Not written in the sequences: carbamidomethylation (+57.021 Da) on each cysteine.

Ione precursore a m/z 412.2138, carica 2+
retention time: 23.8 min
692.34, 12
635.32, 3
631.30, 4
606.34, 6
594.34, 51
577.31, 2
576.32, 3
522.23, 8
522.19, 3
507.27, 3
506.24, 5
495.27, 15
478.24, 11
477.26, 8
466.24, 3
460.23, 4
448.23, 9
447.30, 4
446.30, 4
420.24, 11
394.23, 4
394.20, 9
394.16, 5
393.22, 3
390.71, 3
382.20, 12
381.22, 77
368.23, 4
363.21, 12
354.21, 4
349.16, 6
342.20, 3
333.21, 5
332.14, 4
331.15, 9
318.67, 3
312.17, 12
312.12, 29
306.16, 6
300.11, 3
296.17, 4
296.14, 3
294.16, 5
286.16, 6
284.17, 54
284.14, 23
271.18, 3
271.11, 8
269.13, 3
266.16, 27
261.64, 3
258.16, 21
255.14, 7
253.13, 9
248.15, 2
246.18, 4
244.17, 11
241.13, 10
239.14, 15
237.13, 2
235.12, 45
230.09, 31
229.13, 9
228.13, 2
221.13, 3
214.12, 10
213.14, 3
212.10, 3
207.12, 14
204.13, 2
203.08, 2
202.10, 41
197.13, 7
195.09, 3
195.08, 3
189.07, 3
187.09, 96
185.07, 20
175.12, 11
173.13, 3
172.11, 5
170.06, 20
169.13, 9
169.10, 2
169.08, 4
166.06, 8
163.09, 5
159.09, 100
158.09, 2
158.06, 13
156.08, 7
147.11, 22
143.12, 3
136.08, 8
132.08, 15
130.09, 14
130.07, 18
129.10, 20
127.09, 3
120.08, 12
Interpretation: [Carbamyl]-WVNPHK
Certainty: 99%
Monoisotopic mass: 822.4137 Da | Mass error: -0.8 ppm | Intensity explained: 42% | Bond coverage: 5 of 5 | Organism: Homo sapiens | Residues whose order the peaks leave open: none
Interpreted peaks: {"y1-H2O": 129.10, "y1-NH3": 130.09, "y1": 147.11, "W immonium": 159.09, "a1": 202.10, "b1": 230.09, "y2-H2O": 266.16, "y2": 284.17, "int(NPH)": 349.16, "y3-H2O": 363.21, "y3": 381.22, "int(VNPH)": 448.23, "y4-H2O": 477.26, "y4-NH3": 478.24, "y4": 495.27, "y5-NH3": 577.31, "y5": 594.34}

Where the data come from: The sample material stems from Homo sapiens. Sample details: clinical group: histologically normal; time: adult; material: monocytes; extract: basic reversed-phase peptide fractionation; method: basic reversed-phase fractionation, LTQ Orbitrap Elite; fraction: 16. Protease: trypsin. Acquired with HCD fragmentation.